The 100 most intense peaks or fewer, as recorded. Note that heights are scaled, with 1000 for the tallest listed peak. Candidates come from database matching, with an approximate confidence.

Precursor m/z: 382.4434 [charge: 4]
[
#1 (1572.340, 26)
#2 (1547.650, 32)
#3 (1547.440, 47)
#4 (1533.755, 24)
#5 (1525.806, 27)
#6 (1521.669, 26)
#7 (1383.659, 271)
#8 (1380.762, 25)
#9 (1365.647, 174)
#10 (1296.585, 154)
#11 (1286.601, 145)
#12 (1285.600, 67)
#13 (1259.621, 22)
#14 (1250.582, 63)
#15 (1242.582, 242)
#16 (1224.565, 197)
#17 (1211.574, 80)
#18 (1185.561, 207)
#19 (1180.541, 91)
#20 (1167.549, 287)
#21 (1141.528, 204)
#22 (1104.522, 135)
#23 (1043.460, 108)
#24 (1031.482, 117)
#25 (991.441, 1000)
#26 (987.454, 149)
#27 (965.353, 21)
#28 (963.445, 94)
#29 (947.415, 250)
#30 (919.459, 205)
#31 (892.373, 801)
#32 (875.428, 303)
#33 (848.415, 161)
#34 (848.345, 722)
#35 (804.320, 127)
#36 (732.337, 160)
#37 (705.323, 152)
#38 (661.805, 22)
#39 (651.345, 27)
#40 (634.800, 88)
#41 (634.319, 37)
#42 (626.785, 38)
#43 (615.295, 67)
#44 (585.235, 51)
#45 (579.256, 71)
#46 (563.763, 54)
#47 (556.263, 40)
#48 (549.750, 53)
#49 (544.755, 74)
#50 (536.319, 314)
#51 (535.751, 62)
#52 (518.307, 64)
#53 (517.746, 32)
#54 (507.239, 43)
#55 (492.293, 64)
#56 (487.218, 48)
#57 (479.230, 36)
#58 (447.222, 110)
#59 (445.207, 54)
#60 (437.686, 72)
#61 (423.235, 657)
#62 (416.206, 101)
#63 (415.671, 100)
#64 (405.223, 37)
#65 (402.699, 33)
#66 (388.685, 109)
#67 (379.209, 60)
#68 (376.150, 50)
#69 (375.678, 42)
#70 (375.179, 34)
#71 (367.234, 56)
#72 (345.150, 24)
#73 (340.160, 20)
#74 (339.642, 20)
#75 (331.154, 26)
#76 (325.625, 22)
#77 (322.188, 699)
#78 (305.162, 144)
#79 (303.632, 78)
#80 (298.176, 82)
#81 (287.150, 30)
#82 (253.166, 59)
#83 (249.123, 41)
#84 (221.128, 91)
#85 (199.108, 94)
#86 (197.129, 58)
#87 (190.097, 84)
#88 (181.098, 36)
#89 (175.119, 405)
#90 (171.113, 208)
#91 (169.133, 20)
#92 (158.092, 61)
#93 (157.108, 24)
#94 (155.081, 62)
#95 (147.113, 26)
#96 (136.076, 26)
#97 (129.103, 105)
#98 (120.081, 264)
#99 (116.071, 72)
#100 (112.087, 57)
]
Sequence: VPTPTGSVVDLTFR + a calcium ion in place of two protons (+37.947 Da) (site open)
How sure: high
Alternative assignments: none close
Observed mass: 1525.744 Da
Annotation: 112.087 = imm R-NH3, 120.081 = imm F, 157.108 = y1-H2O, 158.092 = y1-NH3, 169.133 = a2, 175.119 = y1, 197.129 = b2, 298.176 = b3, 305.162 = y2-NH3, 322.188 = y2, 345.150 = y5++, 405.223 = y3-H2O, 423.235 = y3, 507.239 = y9-H2O++, 518.307 = y4-H2O, 536.319 = y4, 615.295 = y11++, 963.445 = a10, 991.441 = b10, 1031.482 = y9, 1104.522 = b11, 1211.574 = y11-H2O

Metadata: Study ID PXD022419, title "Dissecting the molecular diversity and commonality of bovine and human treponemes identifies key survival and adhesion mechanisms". Recorded for this sample: organism: Treponema phagedenis; material: cell pellet. Digestion of the proteins employed trypsin. Analysis was carried out on Q Exactive.